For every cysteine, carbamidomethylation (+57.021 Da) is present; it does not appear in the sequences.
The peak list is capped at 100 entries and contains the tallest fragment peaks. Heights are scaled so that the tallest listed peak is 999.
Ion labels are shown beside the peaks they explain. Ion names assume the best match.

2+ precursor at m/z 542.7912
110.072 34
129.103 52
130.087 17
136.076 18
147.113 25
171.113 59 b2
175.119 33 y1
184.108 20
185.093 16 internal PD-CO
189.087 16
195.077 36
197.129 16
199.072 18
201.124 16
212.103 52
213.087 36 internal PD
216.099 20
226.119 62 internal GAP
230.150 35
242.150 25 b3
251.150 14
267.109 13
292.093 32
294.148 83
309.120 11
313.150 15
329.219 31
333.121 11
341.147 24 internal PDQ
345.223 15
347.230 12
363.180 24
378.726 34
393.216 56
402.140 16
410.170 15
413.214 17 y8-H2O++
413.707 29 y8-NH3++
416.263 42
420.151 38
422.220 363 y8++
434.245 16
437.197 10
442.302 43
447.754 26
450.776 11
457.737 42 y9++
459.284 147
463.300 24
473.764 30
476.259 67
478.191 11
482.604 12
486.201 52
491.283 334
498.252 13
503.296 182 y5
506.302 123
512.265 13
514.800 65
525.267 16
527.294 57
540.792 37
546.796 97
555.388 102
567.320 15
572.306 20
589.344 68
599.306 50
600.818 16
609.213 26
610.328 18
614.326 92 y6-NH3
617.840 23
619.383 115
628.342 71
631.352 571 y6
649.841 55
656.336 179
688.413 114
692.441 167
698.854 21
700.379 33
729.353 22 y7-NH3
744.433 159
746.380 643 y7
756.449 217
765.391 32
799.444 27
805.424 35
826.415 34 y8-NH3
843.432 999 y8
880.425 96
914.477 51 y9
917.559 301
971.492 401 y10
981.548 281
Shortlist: {"LGAPDQGGLTR": 0.99}
Mods: none
Calculated monoisotopic mass: 1083.5673 Da
Intensity explained: 46%
Cleavages seen: 7 of 10
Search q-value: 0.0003
From protein: Corepressor complex CRC230 (BN1205_106750, A0A0F7V117)
Position in protein: 453-463
Order not shown by the fragments: G7-T10

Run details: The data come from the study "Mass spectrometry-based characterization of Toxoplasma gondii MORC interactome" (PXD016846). The study covers Toxoplasma gondii RH and Toxoplasma gondii PRU. Experimental condition: genotype: HA-Flag-tagged MORC, ku80 knockout; material: parasite cell extract, affinity purified eluate gel band; treatment: anti-FLAG pull-down of MORC. Protease used: trypsin.